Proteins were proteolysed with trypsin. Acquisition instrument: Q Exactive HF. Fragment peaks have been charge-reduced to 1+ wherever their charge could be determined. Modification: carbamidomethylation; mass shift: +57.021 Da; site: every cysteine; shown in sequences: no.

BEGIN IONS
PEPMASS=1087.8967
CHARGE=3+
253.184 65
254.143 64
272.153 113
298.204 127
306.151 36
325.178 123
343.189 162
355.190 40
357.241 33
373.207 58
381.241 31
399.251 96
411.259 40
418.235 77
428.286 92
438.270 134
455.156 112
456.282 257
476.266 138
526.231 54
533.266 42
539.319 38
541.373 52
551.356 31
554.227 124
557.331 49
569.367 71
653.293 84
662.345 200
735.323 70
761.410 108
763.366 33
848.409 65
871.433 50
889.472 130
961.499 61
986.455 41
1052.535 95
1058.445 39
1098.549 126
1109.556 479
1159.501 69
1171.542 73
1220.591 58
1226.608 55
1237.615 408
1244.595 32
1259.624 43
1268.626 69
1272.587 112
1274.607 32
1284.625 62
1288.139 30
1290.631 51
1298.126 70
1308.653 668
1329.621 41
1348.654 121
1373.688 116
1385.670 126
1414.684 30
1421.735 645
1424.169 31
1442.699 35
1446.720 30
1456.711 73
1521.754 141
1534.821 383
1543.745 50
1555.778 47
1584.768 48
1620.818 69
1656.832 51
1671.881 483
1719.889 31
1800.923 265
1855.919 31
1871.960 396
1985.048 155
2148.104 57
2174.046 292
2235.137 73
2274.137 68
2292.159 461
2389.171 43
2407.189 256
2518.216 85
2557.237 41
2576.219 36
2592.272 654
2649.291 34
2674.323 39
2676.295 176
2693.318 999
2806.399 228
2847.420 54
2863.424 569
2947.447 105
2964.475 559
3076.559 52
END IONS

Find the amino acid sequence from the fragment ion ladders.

With a charge of 3+, the precursor at m/z 1087.8967 amounts to 3260.668 Da as a neutral molecule.

y ions read from the C-terminal end; the starting point is water plus a proton (19.018):
y ion 476.266: +457.248 = a gap, left open
y ion 662.345: +186.079 = W
y ion 761.410: +99.065 = V
y ion 889.472: +128.062 = Q
y ion 1052.535: +163.063 = Y
y ion 1109.556: +57.021 = G
y ion 1237.615: +128.059 = Q
y ion 1308.653: +71.038 = A
y ion 1421.735: +113.082 = L/I
y ion 1534.821: +113.086 = L/I
y ion 1671.881: +137.060 = H
y ion 1800.923: +129.042 = E
y ion 1871.960: +71.037 = A
y ion 1985.048: +113.088 = L/I
y ion 2148.104: +163.056 = Y
y ion 2235.137: +87.033 = S
y ion 2292.159: +57.022 = G
y ion 2407.189: +115.030 = D
y ion 2592.272: +185.083 = maybe A + N, or G + Q; order not shown
y ion 2693.318: +101.046 = T
y ion 2806.399: +113.081 = L/I
y ion 2863.424: +57.025 = G
y ion 2964.475: +101.051 = T
MH+ minus the last y ion: 297.20 = a gap, left open

Series: b; read from: N-terminus; start: a proton (1.007):
b ion 456.282: +455.275 = a gap, left open
b ion 569.367: +113.085 = L/I

Reading, N- to C-terminus: {297.20}TGLT{185.083}DGSYLAEHLLAQGYQVW{457.248} (unresolved stretches are given as masses). L stands for leucine or isoleucine, which have the same mass.

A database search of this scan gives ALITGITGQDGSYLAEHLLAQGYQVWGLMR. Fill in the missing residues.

ALI weighs 297.205, for the gap of 297.20.
GQ weighs 185.080, for the gap of 185.083.
GLMR weighs 457.247, for the gap of 457.248.
Total: 3260.665 Da calculated, 3260.668 Da from the precursor.

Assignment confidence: very high, 99%
Ions assigned: [(373.207, "internal TGIT"), (428.286, "a5"), (438.270, "b5-18"), (456.282, "b5"), (476.266, "y4"), (541.373, "a6"), (551.356, "b6-18"), (569.367, "b6"), (662.345, "y5"), (761.410, "y6"), (889.472, "y7"), (1052.535, "y8"), (1109.556, "y9"), (1220.591, "y10-17"), (1237.615, "y10"), (1259.624, "b13-18"), (1308.653, "y11"), (1373.688, "b14-17"), (1421.735, "y12"), (1534.821, "y13"), (1671.881, "y14"), (1800.923, "y15"), (1871.960, "y16"), (1985.048, "y17"), (2148.104, "y18"), (2235.137, "y19"), (2274.137, "y20-18"), (2292.159, "y20"), (2389.171, "y21-18"), (2407.189, "y21"), (2518.216, "y22-17"), (2592.272, "y23"), (2676.295, "y24-17"), (2693.318, "y24"), (2806.399, "y25"), (2863.424, "y26"), (2947.447, "y27-17"), (2964.475, "y27")]